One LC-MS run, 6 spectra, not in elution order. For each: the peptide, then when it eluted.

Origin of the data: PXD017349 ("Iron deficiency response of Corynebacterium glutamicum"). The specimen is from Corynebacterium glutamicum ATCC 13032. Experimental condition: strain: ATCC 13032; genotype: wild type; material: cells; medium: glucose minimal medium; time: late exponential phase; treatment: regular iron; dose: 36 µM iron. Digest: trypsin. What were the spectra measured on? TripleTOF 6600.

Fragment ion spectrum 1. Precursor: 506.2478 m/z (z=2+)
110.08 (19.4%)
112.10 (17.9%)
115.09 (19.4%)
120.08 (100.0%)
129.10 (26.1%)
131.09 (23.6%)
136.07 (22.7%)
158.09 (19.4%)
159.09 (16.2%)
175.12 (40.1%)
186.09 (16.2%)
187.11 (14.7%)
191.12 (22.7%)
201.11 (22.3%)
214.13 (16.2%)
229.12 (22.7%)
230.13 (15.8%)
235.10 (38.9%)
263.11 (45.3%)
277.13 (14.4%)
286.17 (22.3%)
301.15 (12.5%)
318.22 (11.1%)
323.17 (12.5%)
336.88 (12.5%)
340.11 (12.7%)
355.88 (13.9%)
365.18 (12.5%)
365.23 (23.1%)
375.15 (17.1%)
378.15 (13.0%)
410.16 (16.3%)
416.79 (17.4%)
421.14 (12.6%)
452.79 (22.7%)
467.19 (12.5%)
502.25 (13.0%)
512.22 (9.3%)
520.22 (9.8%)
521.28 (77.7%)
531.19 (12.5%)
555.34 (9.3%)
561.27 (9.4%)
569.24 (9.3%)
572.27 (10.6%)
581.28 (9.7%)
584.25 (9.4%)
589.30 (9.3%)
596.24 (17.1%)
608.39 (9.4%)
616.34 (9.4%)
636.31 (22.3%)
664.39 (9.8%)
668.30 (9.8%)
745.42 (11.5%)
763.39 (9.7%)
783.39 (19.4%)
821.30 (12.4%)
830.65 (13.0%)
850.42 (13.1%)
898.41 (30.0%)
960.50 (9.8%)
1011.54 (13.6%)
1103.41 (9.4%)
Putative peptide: IDFDFAAGR
Certainty: 0.99
Interpreted peaks: y1 175.12 | y5 521.28 | y6 636.31 | y7 783.39 | y8 898.41 | b2 229.12 | y1-NH3 158.09 | Imm-F 120.08
Eluted at 61.2 min

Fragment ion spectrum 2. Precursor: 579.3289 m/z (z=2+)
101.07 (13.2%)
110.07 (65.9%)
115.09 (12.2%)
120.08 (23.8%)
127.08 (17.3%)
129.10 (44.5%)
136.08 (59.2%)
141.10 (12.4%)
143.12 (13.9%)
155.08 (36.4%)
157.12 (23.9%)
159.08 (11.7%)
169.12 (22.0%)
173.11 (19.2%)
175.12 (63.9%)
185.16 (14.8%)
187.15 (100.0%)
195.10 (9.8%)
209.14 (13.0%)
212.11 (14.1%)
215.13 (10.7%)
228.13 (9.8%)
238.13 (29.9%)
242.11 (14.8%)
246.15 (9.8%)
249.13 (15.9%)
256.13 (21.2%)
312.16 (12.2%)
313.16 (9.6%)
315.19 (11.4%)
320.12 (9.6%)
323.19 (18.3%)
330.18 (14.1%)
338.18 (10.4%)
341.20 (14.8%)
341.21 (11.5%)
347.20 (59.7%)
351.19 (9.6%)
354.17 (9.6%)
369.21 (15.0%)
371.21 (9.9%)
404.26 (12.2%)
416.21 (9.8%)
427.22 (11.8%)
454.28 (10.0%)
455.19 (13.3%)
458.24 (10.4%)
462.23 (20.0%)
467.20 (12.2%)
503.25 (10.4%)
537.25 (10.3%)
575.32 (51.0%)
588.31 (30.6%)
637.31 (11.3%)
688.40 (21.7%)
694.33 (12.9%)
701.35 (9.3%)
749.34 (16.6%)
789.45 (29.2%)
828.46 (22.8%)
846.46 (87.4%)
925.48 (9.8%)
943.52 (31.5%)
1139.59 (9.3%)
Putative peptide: TIPGTILDTAR
Certainty: 0.99
Interpreted peaks: y1 175.12 | y3 347.20 | y4 462.23 | y5 575.32 | y6 688.40 | y7 789.45 | y8 846.46 | y9 943.52 | b4 369.21 | y3-NH3 330.18 | y8-H2O 828.46 | a2 187.15
Eluted at 54.3 min

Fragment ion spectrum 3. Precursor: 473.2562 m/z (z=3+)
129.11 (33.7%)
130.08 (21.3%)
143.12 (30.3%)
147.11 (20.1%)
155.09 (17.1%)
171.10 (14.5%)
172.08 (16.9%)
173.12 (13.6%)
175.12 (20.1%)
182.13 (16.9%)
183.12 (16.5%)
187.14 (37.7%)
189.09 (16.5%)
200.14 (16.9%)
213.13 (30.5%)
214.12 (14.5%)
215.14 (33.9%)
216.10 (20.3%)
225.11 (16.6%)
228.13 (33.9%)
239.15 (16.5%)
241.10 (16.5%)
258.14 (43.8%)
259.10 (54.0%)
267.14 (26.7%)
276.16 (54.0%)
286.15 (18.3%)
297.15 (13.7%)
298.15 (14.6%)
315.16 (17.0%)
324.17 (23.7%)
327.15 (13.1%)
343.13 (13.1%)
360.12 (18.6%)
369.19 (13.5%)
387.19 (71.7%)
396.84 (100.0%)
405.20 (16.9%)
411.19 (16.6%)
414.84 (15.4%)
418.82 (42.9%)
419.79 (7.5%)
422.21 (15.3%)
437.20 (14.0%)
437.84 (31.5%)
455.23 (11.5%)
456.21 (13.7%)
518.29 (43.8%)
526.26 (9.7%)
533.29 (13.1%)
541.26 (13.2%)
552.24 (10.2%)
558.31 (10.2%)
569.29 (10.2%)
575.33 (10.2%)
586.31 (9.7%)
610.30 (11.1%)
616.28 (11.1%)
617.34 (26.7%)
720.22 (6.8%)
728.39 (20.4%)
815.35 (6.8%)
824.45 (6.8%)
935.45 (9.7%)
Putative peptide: ITSGNLSQVIEEK
Certainty: 0.99
Interpreted peaks: y1 147.11 | y2 276.16 | y3 405.20 | y4 518.29 | y5 617.34 | b2 215.14 | y2-H2O 258.14 | y3-H2O 387.19 | y6-NH3 728.39 | b5-H2O 455.23 | b5-NH3 456.21 | b6-NH3 569.29 | a2 187.14 | internal SGN 259.10
Eluted at 50.8 min

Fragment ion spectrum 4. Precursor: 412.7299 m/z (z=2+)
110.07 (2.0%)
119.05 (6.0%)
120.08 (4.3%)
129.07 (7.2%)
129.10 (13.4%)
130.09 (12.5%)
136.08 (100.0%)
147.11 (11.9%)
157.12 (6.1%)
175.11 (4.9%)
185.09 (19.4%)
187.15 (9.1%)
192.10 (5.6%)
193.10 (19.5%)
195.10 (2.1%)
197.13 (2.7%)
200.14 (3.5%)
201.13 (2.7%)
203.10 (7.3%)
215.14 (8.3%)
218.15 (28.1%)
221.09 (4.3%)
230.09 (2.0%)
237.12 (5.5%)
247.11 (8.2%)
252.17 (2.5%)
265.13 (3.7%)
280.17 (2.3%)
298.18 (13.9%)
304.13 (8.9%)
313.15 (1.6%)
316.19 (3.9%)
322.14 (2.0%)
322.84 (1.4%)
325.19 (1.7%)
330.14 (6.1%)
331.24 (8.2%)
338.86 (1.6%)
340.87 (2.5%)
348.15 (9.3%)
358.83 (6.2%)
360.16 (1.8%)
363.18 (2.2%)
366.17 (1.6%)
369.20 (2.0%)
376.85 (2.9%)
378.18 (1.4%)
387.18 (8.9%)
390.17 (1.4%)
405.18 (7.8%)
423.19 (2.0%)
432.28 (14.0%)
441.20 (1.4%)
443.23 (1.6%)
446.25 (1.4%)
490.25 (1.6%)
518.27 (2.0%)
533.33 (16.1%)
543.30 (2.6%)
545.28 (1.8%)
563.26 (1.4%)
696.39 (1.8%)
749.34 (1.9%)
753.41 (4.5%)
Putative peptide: AGYTTLAK
Certainty: 0.99
Interpreted peaks: y1 147.11 | y2 218.15 | y3 331.24 | y4 432.28 | y5 533.33 | y6 696.39 | y7 753.41 | b2 129.07 | y1-H2O 129.10 | y1-NH3 130.09 | y2-H2O 200.14 | internal TT-H2O 185.09 | internal TL-CO 187.15 | internal GY-CO 193.10 | internal TL-H2O 197.13 | internal TT 203.10 | internal TL 215.14 | internal GY 221.09 | internal TTL-H2O 298.18 | internal TTL 316.19 | Imm-Y 136.08
Eluted at 19.5 min

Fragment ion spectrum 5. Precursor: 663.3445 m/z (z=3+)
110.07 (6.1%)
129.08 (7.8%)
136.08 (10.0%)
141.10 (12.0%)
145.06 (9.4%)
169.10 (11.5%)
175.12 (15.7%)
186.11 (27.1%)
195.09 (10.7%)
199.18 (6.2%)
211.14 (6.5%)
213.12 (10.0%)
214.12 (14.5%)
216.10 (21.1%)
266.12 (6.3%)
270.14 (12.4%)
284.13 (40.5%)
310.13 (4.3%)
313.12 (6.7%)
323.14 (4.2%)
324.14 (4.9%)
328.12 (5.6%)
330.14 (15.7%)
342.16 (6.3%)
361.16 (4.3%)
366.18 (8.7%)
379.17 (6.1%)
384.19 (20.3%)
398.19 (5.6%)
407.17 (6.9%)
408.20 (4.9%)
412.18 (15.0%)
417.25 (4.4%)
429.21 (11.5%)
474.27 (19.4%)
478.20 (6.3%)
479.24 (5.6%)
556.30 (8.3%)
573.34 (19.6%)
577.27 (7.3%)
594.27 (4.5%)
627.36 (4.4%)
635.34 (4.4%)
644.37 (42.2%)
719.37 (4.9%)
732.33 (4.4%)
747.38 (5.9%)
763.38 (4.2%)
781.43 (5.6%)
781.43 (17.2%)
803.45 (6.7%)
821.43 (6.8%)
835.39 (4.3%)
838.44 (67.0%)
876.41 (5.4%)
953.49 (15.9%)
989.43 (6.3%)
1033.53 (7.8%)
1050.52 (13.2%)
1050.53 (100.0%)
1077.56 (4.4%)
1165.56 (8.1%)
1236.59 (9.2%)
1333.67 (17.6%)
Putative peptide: SGANVILPADPDGHAVGLER
Certainty: 0.99
Interpreted peaks: y1 175.12 | y3 417.25 | y4 474.27 | y5 573.34 | y6 644.37 | y7 781.43 | y8 838.44 | y9 953.49 | y10 1050.53 | y11 1165.56 | y12 1236.59 | y13 1333.67 | b2 145.06 | b3 216.10 | b4 330.14 | b5 429.21 | y5-NH3 556.30 | y8-NH3 821.43 | b5-NH3 412.18 | internal PA 169.10 | internal GH 195.09 | internal GHA 266.12 | internal PAD 284.13 | internal PDGH 407.17 | internal PDGHAV 577.27 | Imm-H 110.07
Eluted at 57.6 min

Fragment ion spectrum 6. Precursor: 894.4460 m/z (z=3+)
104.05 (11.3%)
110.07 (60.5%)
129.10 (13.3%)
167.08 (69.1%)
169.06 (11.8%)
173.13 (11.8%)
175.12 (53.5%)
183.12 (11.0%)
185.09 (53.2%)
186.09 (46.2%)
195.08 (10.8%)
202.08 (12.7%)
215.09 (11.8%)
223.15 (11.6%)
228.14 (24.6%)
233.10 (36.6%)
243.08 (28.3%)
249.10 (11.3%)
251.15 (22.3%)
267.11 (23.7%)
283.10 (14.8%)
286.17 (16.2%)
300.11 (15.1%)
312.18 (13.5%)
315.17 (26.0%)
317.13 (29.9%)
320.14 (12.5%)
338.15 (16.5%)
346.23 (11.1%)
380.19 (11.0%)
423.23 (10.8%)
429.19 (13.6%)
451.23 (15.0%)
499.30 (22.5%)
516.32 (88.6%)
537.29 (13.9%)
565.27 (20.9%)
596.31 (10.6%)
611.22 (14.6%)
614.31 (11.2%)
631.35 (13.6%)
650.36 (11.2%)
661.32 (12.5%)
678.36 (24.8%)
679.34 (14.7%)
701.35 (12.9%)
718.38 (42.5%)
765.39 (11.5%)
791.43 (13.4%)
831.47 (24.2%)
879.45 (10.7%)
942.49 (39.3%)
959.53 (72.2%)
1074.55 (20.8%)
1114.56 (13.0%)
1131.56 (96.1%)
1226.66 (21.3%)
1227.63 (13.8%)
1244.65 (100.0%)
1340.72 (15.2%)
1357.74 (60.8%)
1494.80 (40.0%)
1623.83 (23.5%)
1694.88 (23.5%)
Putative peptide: EMGQNSINLAEHLLGDQLSDNVKR
Certainty: 0.99
Interpreted peaks: y1 175.12 | y4 516.32 | y5 631.35 | y6 718.38 | y7 831.47 | y8 959.53 | y9 1074.55 | y10 1131.56 | y11 1244.65 | y12 1357.74 | y13 1494.80 | y14 1623.83 | y15 1694.88 | y4-NH3 499.30 | y6-NH3 701.35 | y8-NH3 942.49 | y10-NH3 1114.56 | y11-H2O 1226.66 | y11-NH3 1227.63 | y12-NH3 1340.72 | b2-H2O 243.08 | a2 233.10 | internal NS 202.08 | internal HL-CO 223.15 | internal EH-H2O 249.10 | internal HL 251.15 | internal EH 267.11 | internal MGQ 317.13 | internal AEH 338.15 | internal EHL 380.19 | internal LAEH 451.23 | Imm-M 104.05 | Imm-H 110.07
Eluted at 76.5 min